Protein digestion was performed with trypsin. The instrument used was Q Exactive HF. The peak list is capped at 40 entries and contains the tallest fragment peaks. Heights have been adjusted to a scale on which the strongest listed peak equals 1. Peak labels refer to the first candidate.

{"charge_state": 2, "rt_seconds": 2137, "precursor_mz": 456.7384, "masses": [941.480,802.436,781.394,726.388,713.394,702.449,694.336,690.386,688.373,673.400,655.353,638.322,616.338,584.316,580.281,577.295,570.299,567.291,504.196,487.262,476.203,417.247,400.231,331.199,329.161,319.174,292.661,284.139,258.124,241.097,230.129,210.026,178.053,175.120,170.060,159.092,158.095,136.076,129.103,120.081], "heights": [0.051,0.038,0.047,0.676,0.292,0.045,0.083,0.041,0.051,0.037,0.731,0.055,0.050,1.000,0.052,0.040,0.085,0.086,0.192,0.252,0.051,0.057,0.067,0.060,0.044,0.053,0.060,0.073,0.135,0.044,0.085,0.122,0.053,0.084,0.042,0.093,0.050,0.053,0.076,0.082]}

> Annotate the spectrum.
immonium W at 159.092, y1 at 175.120, a2 at 230.129, b2 at 258.124, y6²⁺ at 292.661, y7-H2O²⁺ at 319.174, b3 at 329.161, y4 at 400.231, y5 at 487.262, y6-NH3 at 567.291, y6 at 584.316, y7-NH3 at 638.322, y7 at 655.353, y8 at 726.388

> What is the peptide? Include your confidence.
{"WAAPSGPAR": 0.99}

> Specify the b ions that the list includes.
b2 and b3.